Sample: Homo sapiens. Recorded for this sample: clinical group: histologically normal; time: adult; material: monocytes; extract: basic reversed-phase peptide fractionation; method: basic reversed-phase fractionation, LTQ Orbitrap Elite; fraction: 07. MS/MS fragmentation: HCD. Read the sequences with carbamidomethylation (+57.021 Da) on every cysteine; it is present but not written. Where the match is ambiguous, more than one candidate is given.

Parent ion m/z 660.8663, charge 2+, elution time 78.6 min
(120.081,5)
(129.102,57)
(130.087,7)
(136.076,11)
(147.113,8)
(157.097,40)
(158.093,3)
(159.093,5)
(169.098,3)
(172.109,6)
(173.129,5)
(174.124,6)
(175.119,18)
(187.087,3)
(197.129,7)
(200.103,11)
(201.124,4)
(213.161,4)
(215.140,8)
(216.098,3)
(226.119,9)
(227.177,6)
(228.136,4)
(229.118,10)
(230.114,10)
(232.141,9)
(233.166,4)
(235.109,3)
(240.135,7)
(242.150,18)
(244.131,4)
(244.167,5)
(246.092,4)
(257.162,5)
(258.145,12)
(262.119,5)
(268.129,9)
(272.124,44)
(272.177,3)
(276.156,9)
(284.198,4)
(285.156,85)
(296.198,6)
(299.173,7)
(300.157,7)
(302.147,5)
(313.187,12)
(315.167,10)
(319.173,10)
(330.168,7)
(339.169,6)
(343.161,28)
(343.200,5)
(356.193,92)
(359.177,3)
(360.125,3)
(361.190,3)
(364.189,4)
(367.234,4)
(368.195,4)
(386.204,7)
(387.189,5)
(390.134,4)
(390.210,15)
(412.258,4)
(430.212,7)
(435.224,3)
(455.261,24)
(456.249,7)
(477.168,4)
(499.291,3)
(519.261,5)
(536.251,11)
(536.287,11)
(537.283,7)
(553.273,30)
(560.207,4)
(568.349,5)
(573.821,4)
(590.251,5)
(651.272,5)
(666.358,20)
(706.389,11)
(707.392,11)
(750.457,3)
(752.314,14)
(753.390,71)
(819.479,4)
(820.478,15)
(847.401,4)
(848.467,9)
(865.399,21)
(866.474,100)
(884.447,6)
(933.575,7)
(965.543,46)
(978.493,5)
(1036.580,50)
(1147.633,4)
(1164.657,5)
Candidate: (carb)-IQAVLSLYASGR
Certainty: 99%
Close rivals: none
Mods: carbamylation on the N-terminus
Calculated monoisotopic mass: 1319.7197 Da
Intensity explained: 63%
Cleavages seen: 11 of 11
Measured neutral mass: 1319.718 Da
Order taken from the database: none
Peak labels:
a1: 129.102
immonium Y: 136.076
b1: 157.097
y1-NH3: 158.093
int(QA-CO): 172.109
int(LS-CO): 173.129
y1: 175.119
int(QA): 200.103
int(LS): 201.124
int(VL): 213.161
int(ASG): 216.098
y2: 232.141
int(YA): 235.109
a2: 257.162
b2-NH3: 268.129
int(AVL): 284.198
b2: 285.156
int(QAV): 299.173
y3-NH3: 302.147
y3: 319.173
b3-NH3: 339.169
b3: 356.193
int(SLY): 364.189
y7-H2O^2: 368.195
y4: 390.210
int(QAVL): 412.258
int(SLYA): 435.224
b4: 455.261
y5-NH3: 536.251
y5: 553.273
b5: 568.349
y11-H2O^2: 573.821
y6: 666.358
b7-H2O: 750.457
y7: 753.390
y8-H2O: 848.467
y8: 866.474
y9: 965.543
y10: 1036.580